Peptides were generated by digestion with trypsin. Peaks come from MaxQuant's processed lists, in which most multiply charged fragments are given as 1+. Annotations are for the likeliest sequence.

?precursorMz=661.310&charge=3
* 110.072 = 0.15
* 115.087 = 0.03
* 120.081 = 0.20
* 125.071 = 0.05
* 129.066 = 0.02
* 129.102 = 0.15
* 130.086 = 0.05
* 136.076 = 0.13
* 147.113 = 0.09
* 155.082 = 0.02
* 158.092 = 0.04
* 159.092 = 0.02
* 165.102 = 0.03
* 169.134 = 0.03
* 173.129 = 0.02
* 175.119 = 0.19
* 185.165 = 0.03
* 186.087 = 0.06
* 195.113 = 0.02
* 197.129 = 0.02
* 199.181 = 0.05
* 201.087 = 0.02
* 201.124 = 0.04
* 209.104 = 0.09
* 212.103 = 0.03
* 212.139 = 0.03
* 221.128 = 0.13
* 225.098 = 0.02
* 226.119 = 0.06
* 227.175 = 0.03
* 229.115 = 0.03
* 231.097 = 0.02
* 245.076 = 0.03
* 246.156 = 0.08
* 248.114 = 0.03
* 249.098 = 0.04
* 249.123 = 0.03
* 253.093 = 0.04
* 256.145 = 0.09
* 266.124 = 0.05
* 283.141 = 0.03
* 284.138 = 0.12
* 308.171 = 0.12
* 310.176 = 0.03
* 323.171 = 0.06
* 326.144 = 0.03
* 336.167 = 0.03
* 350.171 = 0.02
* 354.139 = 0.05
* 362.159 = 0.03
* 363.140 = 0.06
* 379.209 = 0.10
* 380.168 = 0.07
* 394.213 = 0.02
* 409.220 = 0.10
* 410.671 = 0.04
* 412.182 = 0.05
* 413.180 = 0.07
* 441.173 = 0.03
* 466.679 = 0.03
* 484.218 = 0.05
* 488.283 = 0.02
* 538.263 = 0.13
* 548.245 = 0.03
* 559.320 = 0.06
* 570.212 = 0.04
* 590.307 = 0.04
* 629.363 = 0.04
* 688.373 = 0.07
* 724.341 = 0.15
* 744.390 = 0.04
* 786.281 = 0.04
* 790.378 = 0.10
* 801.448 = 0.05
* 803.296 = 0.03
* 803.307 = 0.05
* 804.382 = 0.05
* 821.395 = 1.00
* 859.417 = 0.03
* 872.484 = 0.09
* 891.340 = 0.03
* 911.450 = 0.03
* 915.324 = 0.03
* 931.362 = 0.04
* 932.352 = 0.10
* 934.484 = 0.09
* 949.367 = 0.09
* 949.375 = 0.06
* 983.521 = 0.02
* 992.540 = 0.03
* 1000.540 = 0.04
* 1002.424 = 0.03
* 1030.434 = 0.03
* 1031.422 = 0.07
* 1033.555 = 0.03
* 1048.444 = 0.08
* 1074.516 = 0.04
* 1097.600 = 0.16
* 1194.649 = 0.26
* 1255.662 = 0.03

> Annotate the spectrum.
immonium H at 110.072, immonium Y at 136.076, y(1)-NH3 at 158.092, immonium W at 159.092, y(1) at 175.119, EA internal at 201.087, NP internal at 212.103, DE internal at 245.076, b(2)-H2O at 248.114, b(2)-NH3 at 249.098, PW-CO internal at 256.145, b(2) at 266.124, PW internal at 284.138, NPN internal at 326.144, b(3)-H2O at 362.159, b(3)-NH3 at 363.140, b(3) at 380.168, y(3) at 409.220, b(7)^2+ at 410.671, PWE internal at 413.180, PNND internal at 441.173, b(8)-NH3^2+ at 466.679, PWEA internal at 484.218, y(4) at 538.263, PNNDE internal at 570.212, y(5) at 724.341, b(7)-NH3 at 803.307, y(6) at 821.395, b(8)-H2O at 931.362, b(8)-NH3 at 932.352, y(7) at 934.484, b(8) at 949.375, b(9)-H2O at 1030.434, b(9)-NH3 at 1031.422, y(8) at 1033.555, b(9) at 1048.444

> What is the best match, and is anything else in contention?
{"QHNPNNDEVIPWEAYR": "99%"}

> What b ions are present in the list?
b2, b3, b7, b8 and b9.

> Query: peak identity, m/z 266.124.
Identity of m/z 266.124: b(2) - the first 2 residues (QH), charge 1+.